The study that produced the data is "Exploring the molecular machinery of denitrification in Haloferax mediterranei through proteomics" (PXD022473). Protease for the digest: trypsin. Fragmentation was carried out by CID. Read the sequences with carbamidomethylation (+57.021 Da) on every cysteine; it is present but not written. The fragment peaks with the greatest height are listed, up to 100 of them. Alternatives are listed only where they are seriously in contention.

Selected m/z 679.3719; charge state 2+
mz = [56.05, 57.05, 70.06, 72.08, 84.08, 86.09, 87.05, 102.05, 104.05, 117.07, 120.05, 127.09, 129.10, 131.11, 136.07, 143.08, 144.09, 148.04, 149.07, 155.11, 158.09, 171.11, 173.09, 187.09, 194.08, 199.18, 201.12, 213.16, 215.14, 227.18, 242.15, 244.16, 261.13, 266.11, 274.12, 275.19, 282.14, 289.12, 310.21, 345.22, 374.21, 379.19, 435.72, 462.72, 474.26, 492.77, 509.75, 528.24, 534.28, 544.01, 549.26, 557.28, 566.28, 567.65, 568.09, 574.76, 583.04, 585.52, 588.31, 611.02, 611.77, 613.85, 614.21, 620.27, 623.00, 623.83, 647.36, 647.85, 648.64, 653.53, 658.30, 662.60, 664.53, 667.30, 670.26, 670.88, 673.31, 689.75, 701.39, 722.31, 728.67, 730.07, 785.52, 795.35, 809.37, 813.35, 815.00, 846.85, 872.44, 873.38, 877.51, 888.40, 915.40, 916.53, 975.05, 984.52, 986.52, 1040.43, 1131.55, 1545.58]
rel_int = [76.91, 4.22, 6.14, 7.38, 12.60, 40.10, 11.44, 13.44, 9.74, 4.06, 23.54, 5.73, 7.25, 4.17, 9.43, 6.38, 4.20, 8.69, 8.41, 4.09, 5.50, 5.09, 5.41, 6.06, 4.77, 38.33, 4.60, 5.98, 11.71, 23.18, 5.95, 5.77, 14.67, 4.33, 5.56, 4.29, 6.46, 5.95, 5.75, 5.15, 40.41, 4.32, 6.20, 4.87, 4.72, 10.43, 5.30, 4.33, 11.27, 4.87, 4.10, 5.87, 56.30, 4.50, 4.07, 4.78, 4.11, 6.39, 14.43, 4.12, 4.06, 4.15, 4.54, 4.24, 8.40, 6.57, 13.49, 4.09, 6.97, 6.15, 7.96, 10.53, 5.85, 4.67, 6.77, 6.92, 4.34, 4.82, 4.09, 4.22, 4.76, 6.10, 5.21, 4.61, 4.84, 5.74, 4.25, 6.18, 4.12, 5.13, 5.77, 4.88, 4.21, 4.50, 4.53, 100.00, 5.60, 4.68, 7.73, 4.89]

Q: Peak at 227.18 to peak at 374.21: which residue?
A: A gap of 147.03 fits methionine (M) with oxidation, residue mass 147.04.

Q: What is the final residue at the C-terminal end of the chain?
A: R, that is, arginine.

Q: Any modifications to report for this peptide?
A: Yes (oxidation on M3).

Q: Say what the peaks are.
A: 345.22 = y3, 474.26 = y4, 588.31 = y5, 701.39 = y6, 984.52 = y8, 492.77 = y8++, 1131.55 = y9, 566.28 = y9++, 227.18 = b2, 374.21 = b3, 158.09 = y1-NH3, 435.72 = y7-NH3++, 534.28 = y9-CH4SO++, 557.28 = y9-H2O++, 199.18 = a2, 70.06 = imm P, 86.09 = imm L/I, 104.05 = imm M

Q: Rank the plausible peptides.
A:
- ILM(+15.99)PWLNEGIR [0.99]